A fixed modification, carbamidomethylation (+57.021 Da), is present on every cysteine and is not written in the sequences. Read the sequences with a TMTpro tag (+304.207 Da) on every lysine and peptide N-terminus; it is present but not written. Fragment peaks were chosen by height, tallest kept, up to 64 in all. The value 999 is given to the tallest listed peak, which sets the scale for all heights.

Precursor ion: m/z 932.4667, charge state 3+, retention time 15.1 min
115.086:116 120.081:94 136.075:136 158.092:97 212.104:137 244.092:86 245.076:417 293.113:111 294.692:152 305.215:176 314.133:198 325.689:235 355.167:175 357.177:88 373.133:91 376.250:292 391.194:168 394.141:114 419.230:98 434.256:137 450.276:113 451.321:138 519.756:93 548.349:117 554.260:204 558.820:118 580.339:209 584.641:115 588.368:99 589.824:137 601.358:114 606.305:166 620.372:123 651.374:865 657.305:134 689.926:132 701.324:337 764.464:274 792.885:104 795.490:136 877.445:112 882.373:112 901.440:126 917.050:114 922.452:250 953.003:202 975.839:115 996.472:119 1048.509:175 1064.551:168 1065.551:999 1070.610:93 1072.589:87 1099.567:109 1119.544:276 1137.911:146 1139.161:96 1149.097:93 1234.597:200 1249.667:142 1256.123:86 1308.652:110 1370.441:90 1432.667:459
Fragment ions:
1065.551  b(8)
651.374  b(4)
1432.667  y(12)
245.076  int. DE
701.324  y(5)
376.250  b(1)
1119.544  y(9)
764.464  b(5)
580.339  b(3)
554.260  y(4)
314.133  int. PTD
305.215  tag ion
1048.509  y(8)
391.194  y(3)
1249.667  b(10)
212.104  int. NP
136.075  imm(Y)
901.440  y(7)
419.230  int. AFTV
158.092  y(1)-NH3
120.081  imm(F)
Best match: AGFALDEGIANPTDAFTVFYSER
P(correct): 99%
Modified residues: only the fixed ones
Chemical formula: C121[13C]7H188N28[15N]2O40
Error: +0.3 ppm
Explained intensity: 52%
Backbone bonds with an ion: 13 of 22
Protein match: Aminoacylase-1 (ACY1, Q03154)
Position in protein: 169-191
Protein's organism: Homo sapiens
Order taken from the database: G2-F3, D6-G8, I9-A10, P12-D14, T17-V18, S21-R23

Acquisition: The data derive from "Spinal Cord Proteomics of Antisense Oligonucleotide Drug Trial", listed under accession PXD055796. In terms of species, the sample is from Homo sapiens. Peptides were produced with trypsin as the protease. The peptide ions were fragmented by HCD; the mass spectrometer was Orbitrap Astral.